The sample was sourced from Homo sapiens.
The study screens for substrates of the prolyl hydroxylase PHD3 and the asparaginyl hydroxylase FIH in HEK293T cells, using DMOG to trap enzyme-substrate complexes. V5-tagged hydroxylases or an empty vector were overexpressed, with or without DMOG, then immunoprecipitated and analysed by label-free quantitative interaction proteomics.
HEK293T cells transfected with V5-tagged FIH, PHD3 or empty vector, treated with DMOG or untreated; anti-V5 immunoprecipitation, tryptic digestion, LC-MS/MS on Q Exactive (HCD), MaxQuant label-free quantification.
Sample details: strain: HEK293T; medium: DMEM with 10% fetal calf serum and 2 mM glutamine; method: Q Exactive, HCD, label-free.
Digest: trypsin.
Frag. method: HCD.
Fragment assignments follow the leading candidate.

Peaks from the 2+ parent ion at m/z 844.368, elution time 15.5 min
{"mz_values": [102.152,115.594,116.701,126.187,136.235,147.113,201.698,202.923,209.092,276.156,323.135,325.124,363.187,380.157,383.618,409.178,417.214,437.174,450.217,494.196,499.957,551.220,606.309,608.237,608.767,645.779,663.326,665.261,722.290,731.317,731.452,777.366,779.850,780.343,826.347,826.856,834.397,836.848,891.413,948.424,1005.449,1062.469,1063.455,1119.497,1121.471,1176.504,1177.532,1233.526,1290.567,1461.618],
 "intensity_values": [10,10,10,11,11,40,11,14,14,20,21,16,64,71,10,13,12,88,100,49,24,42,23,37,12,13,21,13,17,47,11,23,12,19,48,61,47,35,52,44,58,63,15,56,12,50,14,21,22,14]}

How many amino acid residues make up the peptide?
The peptide is 23 residues long.

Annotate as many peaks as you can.
y1	147.113
b2-H2O	209.092
y2	276.156
b4-H2O	323.135
y3	363.187
b5-H2O	380.157
b6-H2O	437.174
y4	450.217
b7-H2O	494.196
b8-H2O	551.220
y6	606.309
b9-H2O	608.237
y17-NH3++	608.767
y18++	645.779
y7	663.326
b10-H2O	665.261
b11-H2O	722.290
y21++	731.317
y9	777.366
y22++	779.850
y10	834.397
y11	891.413
y12	948.424
y13	1005.449
y14	1062.469
y15	1119.497
y16	1176.504
y17	1233.526
y18	1290.567
y21	1461.618

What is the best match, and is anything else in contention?
#1 EPGGGGGGGGGGGGGGGGVSSEK [almost certain, 99%]

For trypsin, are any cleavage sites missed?
None.